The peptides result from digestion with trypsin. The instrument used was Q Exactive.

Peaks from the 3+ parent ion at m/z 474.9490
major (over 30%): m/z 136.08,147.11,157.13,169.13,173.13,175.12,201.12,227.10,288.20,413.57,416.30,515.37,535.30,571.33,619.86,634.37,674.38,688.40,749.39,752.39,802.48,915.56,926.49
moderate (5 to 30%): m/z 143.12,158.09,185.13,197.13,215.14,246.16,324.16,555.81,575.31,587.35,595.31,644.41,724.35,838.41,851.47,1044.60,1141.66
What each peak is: 147.11 y1+ +K, 416.30 y3+ +LR, 515.37 y4+ +V, 644.41 y5+ +E, 802.48 y7+ +SA, 915.56 y8+ +I, 1044.60 y9+ +Q(+0.98), 1141.66 y10+ +P, 571.33 y10++, 619.86 y11++ +P, 413.57 y11+++, 185.13 b2+ +LA, 157.13 a2+, 324.16 PPQ(+0.98) internal
Proposed sequence: LAPPQ(+0.98)ISAEVLRK
ID confidence: confident
Matched intensity: 37%
Cleavages seen: 9 of 12
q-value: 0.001
Neutral mass: 1421.825 Da
Order taken from the database: L1-A2, S7-A8, L11-R12